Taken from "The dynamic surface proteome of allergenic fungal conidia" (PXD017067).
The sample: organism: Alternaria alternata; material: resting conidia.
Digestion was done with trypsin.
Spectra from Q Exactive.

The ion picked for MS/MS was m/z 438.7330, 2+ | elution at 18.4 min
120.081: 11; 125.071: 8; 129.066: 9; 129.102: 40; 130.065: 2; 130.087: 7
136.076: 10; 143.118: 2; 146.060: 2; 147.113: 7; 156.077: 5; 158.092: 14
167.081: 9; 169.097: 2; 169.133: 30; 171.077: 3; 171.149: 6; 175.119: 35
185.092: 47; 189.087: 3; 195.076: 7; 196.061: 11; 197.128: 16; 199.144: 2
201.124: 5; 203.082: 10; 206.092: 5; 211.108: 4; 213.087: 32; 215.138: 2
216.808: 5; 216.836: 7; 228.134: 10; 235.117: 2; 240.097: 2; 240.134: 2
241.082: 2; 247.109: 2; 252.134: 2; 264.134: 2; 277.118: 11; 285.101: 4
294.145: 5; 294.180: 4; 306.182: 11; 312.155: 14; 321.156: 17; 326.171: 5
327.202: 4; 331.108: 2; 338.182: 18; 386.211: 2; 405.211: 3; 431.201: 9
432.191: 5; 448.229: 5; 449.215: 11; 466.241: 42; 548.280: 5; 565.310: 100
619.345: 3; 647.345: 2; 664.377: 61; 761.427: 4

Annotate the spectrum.
y1 +R = 175.119, y2 +Y = 338.182, y3 +Q = 466.241, y4 +V = 565.310, y5 +V = 664.377, y6 +P = 761.427, b2 +DP = 213.087, b3 +V = 312.155, y1-NH3 = 158.092, y2-NH3 = 321.156, y3-H2O = 448.229, y3-NH3 = 449.215, y4-NH3 = 548.280, y5-NH3 = 647.345, b2-H2O = 195.076, b3-H2O = 294.145, a2 = 185.092, internal-PV-CO = 169.133, internal-VV-CO = 171.149, internal-PV = 197.128, internal-VV = 199.144, internal-VQ = 228.134, internal-VVQ = 327.202, imm(Y) = 136.076

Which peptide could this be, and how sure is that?
DPVVQYR
Probability correct: 99%

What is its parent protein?
Elongation factor 2 (AA0117_g10212, A0A177DKK1, Alternaria alternata), residues 558 to 564; it is shared, with other genes numbering 1.

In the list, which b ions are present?
b2 and b3.